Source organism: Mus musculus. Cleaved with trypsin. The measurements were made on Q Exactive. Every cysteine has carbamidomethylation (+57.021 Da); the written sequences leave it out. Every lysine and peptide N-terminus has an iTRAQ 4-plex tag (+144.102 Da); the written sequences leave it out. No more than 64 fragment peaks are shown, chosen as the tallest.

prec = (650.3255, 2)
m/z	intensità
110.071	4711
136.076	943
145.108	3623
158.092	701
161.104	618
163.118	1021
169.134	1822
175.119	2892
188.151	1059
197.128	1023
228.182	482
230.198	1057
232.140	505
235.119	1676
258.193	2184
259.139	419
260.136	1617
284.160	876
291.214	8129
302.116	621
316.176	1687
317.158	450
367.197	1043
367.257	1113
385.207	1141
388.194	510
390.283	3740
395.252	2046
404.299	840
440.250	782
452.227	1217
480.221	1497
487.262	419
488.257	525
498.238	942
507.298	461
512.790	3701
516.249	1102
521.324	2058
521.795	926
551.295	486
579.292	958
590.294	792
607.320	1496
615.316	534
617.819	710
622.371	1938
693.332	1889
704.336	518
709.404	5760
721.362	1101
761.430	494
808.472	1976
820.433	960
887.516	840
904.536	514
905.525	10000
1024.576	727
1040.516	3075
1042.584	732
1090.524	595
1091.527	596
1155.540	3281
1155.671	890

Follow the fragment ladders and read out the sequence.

Neutral mass 1298.636 Da (precursor m/z 650.3255, 2+).

y ladder as read from the C-terminus, with water plus a proton (19.018) as the base:
y1 175.119: +156.101 = R
y(n) 607.320: +432.201 = a stretch of undetermined residues
y(n) 721.362: +114.042 = N
y(n) 820.433: +99.071 = V
y(n) 1040.516: +220.083 = a gap, perhaps G + Y
Gap from the last y ion to MH+: 259.13 = possibly D, after taking off the terminal +144.10

Series: b; read from: N-terminus; start: a proton (1.007):
b1 260.136: +259.129 = possibly D, after taking off the terminal +144.10
b2 317.158: +57.022 = G
b3 480.221: +163.063 = Y
b4 579.292: +99.071 = V
b5 693.332: +114.040 = N

Result: <gap 259.129>GYVN<gap 432.201>R, incomplete where a mass is shown.

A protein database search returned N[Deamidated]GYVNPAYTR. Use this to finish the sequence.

- [iTRAQ4plex]-N[Deamidated]: calculated 259.129, observed 259.129
- PAYT: calculated 432.201, observed 432.201
Peptide mass: 1298.638 Da (calculated).

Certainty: 99%
Identified fragments:
175.119 y_1
607.320 y_5
721.362 y_6
820.433 y_7
1040.516 y_9
260.136 b_1
317.158 b_2
480.221 b_3
579.292 b_4
693.332 b_5
158.092 y_1-NH3
259.139 y_2-NH3
590.294 y_5-NH3
704.336 y_6-NH3
232.140 a_1
452.227 a_3
551.295 a_4
136.076 Y immonium
145.108 tag ion